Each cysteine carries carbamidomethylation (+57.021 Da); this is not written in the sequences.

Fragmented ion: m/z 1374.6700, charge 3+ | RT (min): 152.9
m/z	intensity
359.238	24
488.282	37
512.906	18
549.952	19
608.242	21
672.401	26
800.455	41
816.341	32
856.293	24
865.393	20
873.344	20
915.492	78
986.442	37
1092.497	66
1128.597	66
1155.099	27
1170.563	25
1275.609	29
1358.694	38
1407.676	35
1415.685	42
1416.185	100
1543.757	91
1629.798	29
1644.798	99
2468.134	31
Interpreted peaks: 359.24 y3 +ALR, 488.28 y4 +E, 672.40 y6 +AL, 800.46 y7 +Q, 915.49 y8 +D, 1128.60 y10 +NV, 1358.69 y12 +TE, 1543.76 y14 +GQ, 1644.80 y15 +T, 1415.69 y26^2+, 865.39 b7, 1092.50 b9 +NI, 1275.61 b11-NH3, 1416.19 y26^2+ isotope
Best candidate: LMQDYDVNISIPKDNSSEDITVTGQTENVDQALEALR
Probability correct: 90%
Lower-ranked matches: n/a
PTMs: none
Cleavages seen: 12 of 36
Protein: K Homology domain-containing protein (vgln-1, Q17832)

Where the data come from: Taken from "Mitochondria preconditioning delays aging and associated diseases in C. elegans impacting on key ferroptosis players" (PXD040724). Sample source (organism): Caenorhabditis elegans. Conditions of this sample: material: whole worms; extract: tryptic digest of worm lysate. The sample was digested using trypsin. The measurements were made on Q Exactive.